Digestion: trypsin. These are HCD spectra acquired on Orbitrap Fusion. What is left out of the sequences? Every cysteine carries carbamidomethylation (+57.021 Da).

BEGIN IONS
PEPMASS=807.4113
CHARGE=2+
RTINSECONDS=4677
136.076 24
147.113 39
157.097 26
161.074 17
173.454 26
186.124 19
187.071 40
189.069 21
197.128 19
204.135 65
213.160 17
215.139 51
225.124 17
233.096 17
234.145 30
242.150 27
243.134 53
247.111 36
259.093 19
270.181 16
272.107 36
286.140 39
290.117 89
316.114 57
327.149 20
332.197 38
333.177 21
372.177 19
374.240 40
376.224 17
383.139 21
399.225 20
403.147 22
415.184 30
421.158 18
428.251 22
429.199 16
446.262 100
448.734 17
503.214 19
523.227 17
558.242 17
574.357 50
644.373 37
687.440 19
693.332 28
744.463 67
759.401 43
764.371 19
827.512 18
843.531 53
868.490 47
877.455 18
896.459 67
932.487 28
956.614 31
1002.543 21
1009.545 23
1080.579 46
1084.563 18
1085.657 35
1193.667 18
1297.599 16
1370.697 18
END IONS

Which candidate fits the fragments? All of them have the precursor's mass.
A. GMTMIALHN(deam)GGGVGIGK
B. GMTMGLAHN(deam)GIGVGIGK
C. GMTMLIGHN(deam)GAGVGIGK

Candidate A.

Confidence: 0.99
Ion assignments:
  147.113 y1
  204.135 y2
  374.240 y4
  644.373 y8
  759.401 y9
  896.459 y10
  448.734 y10²⁺
  1009.545 y11
  1080.579 y12
  1193.667 y13
  189.069 b2
  290.117 b3
  421.158 b4
  1297.599 b14
  186.124 y2-H2O
  272.107 b3-H2O
  403.147 b4-H2O
  161.074 a2
  270.181 int VGI